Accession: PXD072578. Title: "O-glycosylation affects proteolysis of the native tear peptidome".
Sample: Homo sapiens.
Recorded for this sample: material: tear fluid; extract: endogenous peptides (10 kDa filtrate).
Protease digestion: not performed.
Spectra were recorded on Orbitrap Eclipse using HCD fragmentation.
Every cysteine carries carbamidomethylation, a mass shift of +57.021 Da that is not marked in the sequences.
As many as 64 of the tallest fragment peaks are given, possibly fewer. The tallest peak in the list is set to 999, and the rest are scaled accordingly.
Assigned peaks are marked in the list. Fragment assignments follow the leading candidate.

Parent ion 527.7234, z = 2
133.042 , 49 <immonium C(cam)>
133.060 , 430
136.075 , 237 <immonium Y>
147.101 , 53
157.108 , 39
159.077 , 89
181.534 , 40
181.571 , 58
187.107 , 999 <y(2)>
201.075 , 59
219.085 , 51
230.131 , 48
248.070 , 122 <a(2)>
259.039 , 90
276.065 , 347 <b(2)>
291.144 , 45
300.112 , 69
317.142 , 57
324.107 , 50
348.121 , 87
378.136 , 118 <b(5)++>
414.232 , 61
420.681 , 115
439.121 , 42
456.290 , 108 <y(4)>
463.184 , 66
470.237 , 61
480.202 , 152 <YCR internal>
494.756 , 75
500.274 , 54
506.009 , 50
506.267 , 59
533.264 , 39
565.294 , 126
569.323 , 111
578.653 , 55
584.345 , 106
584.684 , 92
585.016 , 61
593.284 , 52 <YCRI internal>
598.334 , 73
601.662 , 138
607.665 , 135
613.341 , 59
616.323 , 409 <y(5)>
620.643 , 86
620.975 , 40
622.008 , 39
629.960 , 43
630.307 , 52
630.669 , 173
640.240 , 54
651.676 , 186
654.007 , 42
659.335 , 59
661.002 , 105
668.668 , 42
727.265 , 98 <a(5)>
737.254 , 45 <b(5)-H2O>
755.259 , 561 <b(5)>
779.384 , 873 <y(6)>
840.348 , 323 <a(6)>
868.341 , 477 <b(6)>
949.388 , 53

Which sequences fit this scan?
DCYCRIPA
Match confidence: 99%
Not ruled out: none found